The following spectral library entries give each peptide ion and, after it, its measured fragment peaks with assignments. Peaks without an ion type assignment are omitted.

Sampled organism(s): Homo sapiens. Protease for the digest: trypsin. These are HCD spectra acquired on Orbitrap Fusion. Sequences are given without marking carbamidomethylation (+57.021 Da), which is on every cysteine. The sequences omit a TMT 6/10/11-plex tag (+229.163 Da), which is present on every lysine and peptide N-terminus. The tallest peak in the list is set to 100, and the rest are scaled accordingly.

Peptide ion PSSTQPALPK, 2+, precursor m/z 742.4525
[230.170, 47] [tag ion]
[376.275, 15] [y1]
[414.255, 7] [b2]
[473.328, 100] [y2]
[501.288, 6] [b3]
[574.339, 4] [a4]
[584.324, 3] [b4-H2O]
[586.413, 12] [y3]
[602.334, 11] [b4]
[657.450, 3] [y4]
[702.402, 12] [a5]
[730.393, 52] [b5]
[733.444, 14] [prec-H2O²⁺]
[754.502, 52] [y5]
[827.445, 4] [b6]
[865.528, 3] [y6-NH3]
[870.488, 7] [a7]
[898.482, 29] [b7]
[1011.568, 56] [b8]
[1070.641, 4] [y8]
[1157.671, 4] [y9]
Confidence in the match: confident